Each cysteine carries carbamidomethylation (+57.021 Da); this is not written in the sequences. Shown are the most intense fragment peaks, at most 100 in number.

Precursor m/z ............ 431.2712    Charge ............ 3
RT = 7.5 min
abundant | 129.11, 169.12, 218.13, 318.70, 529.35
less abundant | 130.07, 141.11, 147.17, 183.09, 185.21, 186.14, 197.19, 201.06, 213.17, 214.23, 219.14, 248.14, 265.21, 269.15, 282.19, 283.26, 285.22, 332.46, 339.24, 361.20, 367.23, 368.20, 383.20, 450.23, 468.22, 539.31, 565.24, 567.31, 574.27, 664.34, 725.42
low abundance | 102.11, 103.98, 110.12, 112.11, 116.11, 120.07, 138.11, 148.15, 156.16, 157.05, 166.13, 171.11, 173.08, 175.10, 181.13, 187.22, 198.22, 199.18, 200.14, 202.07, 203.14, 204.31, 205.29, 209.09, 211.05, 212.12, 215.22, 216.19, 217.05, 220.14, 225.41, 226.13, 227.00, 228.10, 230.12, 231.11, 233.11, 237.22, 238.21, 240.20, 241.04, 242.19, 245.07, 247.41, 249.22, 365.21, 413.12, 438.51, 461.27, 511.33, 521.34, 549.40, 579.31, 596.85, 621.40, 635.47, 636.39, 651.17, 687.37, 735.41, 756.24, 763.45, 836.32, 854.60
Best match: VPLKEPVPAITK
Match probability: 50%
Lower-ranked matches: VPLKEPVPALTK, 50%
I/L variants: identical fragment masses.
Observed mass: 1290.792 Da
Peaks accounted for (first sequence): y1-H2O (129.11) | y1 (147.17) | a2 (169.12) | b2 (197.19) | y2-H2O (230.12) | y2 (248.14) | y5 2+ (265.21) | a3 (282.19) | y3 (361.20) | y5-H2O (511.33) | y5 (529.35) | a5 or y10-H2O 2+ (539.31) | b5 (567.31) | y11 2+ (596.85) | b6 (664.34) | y7 (725.42) | b7 (763.45) | y8 (854.60)

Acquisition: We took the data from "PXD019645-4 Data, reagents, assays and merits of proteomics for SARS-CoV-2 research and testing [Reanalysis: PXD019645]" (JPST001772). The enzyme used for digestion was trypsin. Mass spectrometer: Orbitrap Fusion Lumos. MS2 resolution: low (0.5 m/z tolerance).